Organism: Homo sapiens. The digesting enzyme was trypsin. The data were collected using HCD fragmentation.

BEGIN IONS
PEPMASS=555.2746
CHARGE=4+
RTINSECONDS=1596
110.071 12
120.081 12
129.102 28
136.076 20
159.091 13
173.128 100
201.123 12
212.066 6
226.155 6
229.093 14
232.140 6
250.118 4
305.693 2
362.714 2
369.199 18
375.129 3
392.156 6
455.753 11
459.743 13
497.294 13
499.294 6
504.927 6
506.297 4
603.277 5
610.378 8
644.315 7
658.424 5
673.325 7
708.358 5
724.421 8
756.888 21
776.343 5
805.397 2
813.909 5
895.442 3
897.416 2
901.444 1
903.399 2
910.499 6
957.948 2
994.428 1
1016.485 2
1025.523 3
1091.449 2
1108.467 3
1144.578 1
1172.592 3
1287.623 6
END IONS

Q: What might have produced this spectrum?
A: {"SINNYNPKDFDWNLKHGR": 0.99}

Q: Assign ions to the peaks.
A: 232.140: y2 +GR | 369.199: y3 +H | 497.294: y4 +K | 610.378: y5 +L | 305.693: y5++ | 724.421: y6 +N | 362.714: y6++ | 910.499: y7 +W | 455.753: y7++ | 1025.523: y8 +D | 1172.592: y9 +F | 1287.623: y10 +D | 644.315: y10++ | 708.358: y11++ +K | 756.888: y12++ +P | 504.927: y12+++ | 813.909: y13++ +N | 895.442: y14++ +Y | 673.325: y16+++ +NN | 201.123: b2 +SI | 805.397: y13-NH3++ | 173.128: a2 | 226.155: int(PK) | 229.093: int(NN) | 392.156: int(NNY) | 603.277: int(PKDFD) | 110.071: imm H | 120.081: imm F | 136.076: imm Y | 159.091: imm W

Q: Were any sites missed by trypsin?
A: Cleavage did not occur after K8 and K15; the total is 2.